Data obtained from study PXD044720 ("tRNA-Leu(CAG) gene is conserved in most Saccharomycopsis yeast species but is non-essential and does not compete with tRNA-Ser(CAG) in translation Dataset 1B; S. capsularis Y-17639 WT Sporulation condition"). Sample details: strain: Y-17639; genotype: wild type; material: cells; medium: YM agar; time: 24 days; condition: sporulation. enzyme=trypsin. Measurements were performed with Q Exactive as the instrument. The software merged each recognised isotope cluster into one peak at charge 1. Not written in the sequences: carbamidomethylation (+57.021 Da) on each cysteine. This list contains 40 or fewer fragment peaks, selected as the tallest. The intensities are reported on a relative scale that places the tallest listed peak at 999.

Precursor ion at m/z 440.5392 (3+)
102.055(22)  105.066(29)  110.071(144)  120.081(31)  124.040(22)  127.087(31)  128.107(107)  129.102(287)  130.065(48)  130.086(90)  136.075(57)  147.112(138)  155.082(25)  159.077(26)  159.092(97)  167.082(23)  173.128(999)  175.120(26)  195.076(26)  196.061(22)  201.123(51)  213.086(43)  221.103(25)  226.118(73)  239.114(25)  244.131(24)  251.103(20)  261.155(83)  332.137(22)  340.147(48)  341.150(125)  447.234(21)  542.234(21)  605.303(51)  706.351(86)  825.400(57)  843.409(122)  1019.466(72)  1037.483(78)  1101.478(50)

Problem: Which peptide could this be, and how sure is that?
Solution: SIEM(+15.99)HTGTWNK
Reliability: 99%

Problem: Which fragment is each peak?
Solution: imm. E = 102.055 | imm. H = 110.071 | y1-18 = 129.102 | y1-17 = 130.086 | y1 = 147.112 | int. TG = 159.077 | imm. W = 159.092 | a2 = 173.128 | b2 = 201.123 | int. HT-18 = 221.103 | int. HT = 239.114 | y2-17 = 244.131 | y2 = 261.155 | y3 = 447.234 | y5 = 605.303 | y6 = 706.351 | y7-18 = 825.400 | y7 = 843.409 | y9-18 = 1101.478